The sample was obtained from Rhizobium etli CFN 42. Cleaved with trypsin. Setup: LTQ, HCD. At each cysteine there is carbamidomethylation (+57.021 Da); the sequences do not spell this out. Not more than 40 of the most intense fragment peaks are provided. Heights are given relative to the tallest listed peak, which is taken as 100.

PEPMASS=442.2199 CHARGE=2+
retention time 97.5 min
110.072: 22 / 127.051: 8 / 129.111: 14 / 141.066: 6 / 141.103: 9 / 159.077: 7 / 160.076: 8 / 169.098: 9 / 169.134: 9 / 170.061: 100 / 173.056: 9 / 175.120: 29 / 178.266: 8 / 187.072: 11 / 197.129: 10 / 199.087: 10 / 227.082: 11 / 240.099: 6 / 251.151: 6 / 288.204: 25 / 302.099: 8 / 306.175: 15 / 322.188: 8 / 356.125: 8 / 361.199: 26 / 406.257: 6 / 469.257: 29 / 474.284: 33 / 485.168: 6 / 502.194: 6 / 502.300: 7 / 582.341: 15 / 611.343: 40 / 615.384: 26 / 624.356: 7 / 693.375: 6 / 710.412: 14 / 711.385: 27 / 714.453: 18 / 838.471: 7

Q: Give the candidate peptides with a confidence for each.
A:
#1 GDEIFFR (0.99)

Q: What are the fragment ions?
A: 173.056 (b2); 175.120 (y1); 302.099 (b3); 322.188 (y2); 469.257 (y3); 582.341 (y4); 693.375 (y5-H2O); 711.385 (y5)